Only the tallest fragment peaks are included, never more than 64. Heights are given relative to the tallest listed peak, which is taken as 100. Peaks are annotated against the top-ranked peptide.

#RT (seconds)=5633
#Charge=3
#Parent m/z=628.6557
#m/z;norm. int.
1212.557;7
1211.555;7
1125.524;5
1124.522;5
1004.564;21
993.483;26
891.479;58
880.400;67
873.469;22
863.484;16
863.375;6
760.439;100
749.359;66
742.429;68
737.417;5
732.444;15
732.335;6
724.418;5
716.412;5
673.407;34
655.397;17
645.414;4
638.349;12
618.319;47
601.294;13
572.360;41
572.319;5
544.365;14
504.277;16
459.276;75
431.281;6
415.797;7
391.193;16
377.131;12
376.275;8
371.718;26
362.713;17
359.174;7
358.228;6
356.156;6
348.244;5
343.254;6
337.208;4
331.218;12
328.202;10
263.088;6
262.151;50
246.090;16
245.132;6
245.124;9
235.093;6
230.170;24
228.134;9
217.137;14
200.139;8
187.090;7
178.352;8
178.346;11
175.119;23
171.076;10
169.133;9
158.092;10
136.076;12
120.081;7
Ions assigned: 175.119 = y1+ +R | 262.151 = y2+ +S | 391.193 = y3+ +E | 504.277 = y4+ +L | 618.319 = y5+ +N | 749.359 = y6+ +M | 880.400 = y7+ +M | 993.483 = y8+ +L | 1124.522 = y9+ +M | 1211.555 = y10+ +S | 331.218 = b1+ +[+229.1629]-T | 459.276 = b2+ +Q | 572.360 = b3+ +L | 673.407 = b4+ +T | 760.439 = b5+ +S | 891.479 = b6+ +M | 1004.564 = b7+ +L | 158.092 = y1-NH3+ | 245.124 = y2-NH3+ | 601.294 = y5-NH3+ | 732.335 = y6-NH3+ | 863.375 = y7-NH3+ | 655.397 = b4-H2O+ | 742.429 = b5-H2O+ | 873.469 = b6-H2O+ | 431.281 = a2+ | 544.365 = a3+ | 645.414 = a4+ | 732.444 = a5+ | 863.484 = a6+ | 200.139 = NL-CO internal | 217.137 = ML-CO internal | 228.134 = NL internal | 235.093 = MM-CO internal | 245.132 = ML internal | 246.090 = MN internal | 263.088 = MM internal | 359.174 = MNL internal | 377.131 = MMN internal | 230.170 = cleaved tag | 1125.524 = y9+ M+1 | 1212.557 = y10+ M+1
Proposed sequence: [+229.1629]-TQLTSMLMMNLESR
Est. probability: 0.99
Monoisotopic mass: 1882.9518 Da; Mass error: -3.4 ppm; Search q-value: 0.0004; Protein match: Mitochondrial-processing peptidase subunit alpha (PMPCA, Q10713); Location: 429-442; Precursor neutral mass: 1882.945 Da

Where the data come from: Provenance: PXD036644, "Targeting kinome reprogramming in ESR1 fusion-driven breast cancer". Species listed for the study: Homo sapiens and Mus musculus. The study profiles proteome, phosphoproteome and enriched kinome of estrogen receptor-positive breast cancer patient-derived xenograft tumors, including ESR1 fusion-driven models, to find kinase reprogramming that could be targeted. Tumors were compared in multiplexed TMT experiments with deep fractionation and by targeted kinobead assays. Experimental condition: material: patient-derived xenograft tumor; clinical group: ER-positive breast cancer; fraction: 04. Digestion: trypsin. For these measurements the instrument was LTQ Orbitrap and fragmentation was done by HCD.